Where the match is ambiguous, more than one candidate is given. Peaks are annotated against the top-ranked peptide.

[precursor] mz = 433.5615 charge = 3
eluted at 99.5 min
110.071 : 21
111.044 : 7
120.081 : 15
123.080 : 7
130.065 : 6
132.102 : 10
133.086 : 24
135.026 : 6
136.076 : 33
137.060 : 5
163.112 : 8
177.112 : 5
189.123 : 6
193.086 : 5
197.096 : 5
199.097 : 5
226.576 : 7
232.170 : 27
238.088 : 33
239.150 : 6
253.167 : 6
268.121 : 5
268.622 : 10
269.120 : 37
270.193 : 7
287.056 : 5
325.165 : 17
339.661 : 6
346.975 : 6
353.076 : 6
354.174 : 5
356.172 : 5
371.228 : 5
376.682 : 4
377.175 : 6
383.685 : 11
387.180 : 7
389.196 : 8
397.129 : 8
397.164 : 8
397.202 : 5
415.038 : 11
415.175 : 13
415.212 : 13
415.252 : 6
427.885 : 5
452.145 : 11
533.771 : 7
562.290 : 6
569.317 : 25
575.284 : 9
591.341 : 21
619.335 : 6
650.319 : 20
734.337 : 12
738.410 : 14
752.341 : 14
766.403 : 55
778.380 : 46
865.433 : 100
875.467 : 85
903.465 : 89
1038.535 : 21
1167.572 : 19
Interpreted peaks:
ion	m/z
y1+ +L	132.102
b2+ +IR	270.193
b4+ +YW	619.335
b5+ +F	766.403
b6+ +H	903.465
b7++ +Y	533.771
b8+ +T	1167.572
b2-NH3+	253.167
b3-H2O+	415.252
b8-H2O++	575.284
a4+	591.341
a5+	738.410
a6+	875.467
prec-NH3+++	427.885
imm. H	110.071
imm. F	120.081
imm. Y	136.076
Peptide call: IRYWFHYTL
Probability correct: 0.99
Mods: none
Mass error: +1.5 ppm
Bond coverage: 6 of 8
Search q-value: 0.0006

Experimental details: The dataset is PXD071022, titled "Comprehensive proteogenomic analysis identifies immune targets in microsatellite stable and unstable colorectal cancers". The biological material was derived from Homo sapiens. Experimental condition: material: primary tumor tissue (colon); clinical group: colorectal adenocarcinoma; extract: HLA class I peptides (W6/32 immunoprecipitation). The peptides were measured without protease digestion. Instrument of acquisition: Orbitrap Ascend.